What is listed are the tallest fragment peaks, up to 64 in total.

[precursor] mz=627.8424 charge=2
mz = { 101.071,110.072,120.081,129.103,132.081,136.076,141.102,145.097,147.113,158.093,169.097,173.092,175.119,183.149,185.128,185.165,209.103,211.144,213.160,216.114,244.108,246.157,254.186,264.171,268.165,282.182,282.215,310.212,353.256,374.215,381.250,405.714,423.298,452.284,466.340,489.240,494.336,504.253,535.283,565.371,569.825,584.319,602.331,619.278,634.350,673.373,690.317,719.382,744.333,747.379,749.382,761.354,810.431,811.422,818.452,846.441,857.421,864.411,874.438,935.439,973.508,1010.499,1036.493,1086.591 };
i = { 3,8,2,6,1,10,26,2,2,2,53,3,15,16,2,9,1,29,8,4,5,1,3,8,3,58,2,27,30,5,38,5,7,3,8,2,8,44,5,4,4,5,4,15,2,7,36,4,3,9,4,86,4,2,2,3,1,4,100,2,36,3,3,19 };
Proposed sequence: APLVIAADGNSAR - 99%
Molecular formula: C53H91N17O18
Protein: Electron transfer oxidoreductase (FRAAL1031, Q0RRW9)
Observed mass: 1253.670 Da
Stretches of unproven order: A1-P2, G9-S11
Fragment ions:
mz,ion
141.10,a2
158.09,y1-NH3
169.10,b2
175.12,y1
183.15,int. PL-CO
185.13,int. IA
185.17,int. LV-CO
211.14,int. PL
213.16,int. LV
246.16,y2
254.19,a3
264.17,b3-H2O
282.18,b3
310.21,int. PLV
353.26,a4
381.25,b4
423.30,int. PLVI
466.34,a5
494.34,b5
504.25,y5
535.28,y11-NH3^2
565.37,b6
619.28,y6
690.32,y7
744.33,y8-NH3
761.35,y8
874.44,y9
973.51,y10
1086.59,y11

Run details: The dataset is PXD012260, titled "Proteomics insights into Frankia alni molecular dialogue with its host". The sample was taken from Frankia alni ACN14a. Proteins briefly run into SDS-PAGE, excised as a single band, trypsin-digested; peptides analysed by nanoLC-MS/MS on a Q Exactive HF. Conditions of this sample: strain: ACN14a. Proteolytic enzyme: trypsin.